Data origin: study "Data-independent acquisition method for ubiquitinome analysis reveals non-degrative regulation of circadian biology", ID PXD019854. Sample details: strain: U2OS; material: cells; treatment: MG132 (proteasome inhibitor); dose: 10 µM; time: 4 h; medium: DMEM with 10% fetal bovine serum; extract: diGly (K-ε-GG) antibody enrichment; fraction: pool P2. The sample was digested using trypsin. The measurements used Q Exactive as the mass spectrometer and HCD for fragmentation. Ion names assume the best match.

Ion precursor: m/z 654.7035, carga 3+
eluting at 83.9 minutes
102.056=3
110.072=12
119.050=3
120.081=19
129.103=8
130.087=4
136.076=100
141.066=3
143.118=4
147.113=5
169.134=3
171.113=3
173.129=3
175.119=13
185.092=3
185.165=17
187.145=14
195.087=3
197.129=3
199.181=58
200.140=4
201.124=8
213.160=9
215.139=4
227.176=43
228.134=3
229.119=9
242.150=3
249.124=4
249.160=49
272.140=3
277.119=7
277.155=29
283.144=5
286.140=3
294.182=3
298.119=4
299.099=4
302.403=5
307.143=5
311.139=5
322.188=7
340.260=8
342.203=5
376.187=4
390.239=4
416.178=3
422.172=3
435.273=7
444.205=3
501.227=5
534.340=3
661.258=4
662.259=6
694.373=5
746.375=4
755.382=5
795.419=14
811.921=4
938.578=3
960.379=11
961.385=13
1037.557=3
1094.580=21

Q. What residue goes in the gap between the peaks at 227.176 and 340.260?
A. The gap amounts to 113.084; the matching residue is leucine or isoleucine (L/I) at residue mass 113.084.

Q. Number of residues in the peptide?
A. 17 residues long.

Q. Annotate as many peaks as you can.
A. y1 +R = 175.119, y2 +F = 322.188, y3 +L = 435.273, y4 +V = 534.340, y5 +C[Carbamidomethyl] = 694.373, y6 +T = 795.419, y7 +K[GG] = 1037.557, y8 +G = 1094.580, y13(2+) = 755.382, y14(2+) +I = 811.921, b2 +LL = 227.176, b3 +L = 340.260, y13-18(2+) = 746.375, a2 = 199.181, int(IGD) = 286.140, imm F = 120.081

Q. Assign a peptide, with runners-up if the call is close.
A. LLLIGDSGVGK[GG]TC[Carbamidomethyl]VLFR
Match confidence: firm
Alternatives: none close

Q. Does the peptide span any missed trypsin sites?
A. It has none.

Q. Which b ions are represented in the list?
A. b2 and b3.

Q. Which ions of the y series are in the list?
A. y1, y2, y3, y4, y5, y6, y7, y8, y13 and y14.